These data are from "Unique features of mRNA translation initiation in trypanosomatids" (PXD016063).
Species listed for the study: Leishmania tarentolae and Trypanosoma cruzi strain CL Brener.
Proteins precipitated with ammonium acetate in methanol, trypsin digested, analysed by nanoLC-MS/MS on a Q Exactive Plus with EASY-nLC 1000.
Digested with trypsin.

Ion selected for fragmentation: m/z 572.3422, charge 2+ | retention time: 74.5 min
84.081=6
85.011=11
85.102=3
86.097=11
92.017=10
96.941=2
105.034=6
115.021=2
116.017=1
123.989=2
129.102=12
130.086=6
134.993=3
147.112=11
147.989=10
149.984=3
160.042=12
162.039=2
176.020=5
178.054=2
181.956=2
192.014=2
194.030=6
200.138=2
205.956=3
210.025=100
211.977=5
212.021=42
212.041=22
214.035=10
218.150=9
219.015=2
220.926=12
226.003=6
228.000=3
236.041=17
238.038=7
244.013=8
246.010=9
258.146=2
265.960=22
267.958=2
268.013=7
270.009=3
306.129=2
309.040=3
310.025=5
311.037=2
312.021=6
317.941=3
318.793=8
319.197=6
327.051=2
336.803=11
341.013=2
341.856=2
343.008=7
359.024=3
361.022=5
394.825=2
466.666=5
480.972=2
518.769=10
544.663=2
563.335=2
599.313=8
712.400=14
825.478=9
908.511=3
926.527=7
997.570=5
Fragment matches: 84.081 -> immonium K-17 | 86.097 -> immonium L/I | 129.102 -> y1-18 | 130.086 -> y1-17 | 147.112 -> y1 | 200.138 -> y2-18 | 218.150 -> y2 | 319.197 -> y3 | 563.335 -> parent-18(2+) | 599.313 -> b5 | 712.400 -> b6 | 825.478 -> b7 | 908.511 -> b8-18 | 926.527 -> b8 | 997.570 -> b9
Suggested sequence: RLAEELLTAK
Est. probability: 99%
Calculated mass: 1142.6659 Da | Precursor mass error: +3.4 ppm | Bonds covered: 5 of 9 | Precursor neutral mass: 1142.670 Da